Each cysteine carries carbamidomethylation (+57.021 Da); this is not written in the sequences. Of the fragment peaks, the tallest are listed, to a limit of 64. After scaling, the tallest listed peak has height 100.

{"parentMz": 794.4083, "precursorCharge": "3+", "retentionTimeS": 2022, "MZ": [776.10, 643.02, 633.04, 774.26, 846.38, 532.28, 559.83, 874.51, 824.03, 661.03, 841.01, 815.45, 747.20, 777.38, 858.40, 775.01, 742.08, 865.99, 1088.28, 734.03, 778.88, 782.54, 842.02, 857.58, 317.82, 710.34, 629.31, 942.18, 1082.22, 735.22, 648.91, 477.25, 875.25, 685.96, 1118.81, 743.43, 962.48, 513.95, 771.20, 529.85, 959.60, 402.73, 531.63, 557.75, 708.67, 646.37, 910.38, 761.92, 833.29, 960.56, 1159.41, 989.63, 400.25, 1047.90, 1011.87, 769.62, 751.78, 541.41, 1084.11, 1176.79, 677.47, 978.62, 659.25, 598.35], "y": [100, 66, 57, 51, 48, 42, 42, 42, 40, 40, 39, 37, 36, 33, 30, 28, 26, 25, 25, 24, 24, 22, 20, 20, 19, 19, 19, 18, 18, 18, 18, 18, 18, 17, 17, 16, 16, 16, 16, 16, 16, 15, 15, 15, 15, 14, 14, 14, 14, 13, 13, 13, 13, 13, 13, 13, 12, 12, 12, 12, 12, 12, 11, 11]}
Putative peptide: SVAKIQDDSFLNTEVTPEM[+15.9949]LK
How sure: 0.90
Mods: oxidation on M19
Theoretical neutral mass: 2380.1832 Da
Precursor mass error: +8.3 ppm
Intensity explained: 22%
Bond coverage: 7 of 20
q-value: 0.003
Protein: Chorismate synthase (aroC, A0A2T5IN05)
Location: 158-178
Measured neutral mass: 2380.203 Da
Order taken from the database: S1-A3, K4-I5, Q6-D7, D8-N12, T13-E14, P17-K21
Annotated peaks: 532.28 [y9++], 633.04 [y5], 708.67 [y18+++], 710.34 [b13++ or y12-H2O++], 734.03 [y6], 742.08 [b7], 775.01 [b14++], 824.03 [b15++], 833.29 [y7], 874.51 [b16++], 942.18 [y16++]

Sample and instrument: organism=Trichococcus patagoniensis. Proteins were proteolysed with trypsin. Peptides were fragmented with CID and the spectra were recorded on LTQ Orbitrap. Fragment tolerance: 0.5 m/z.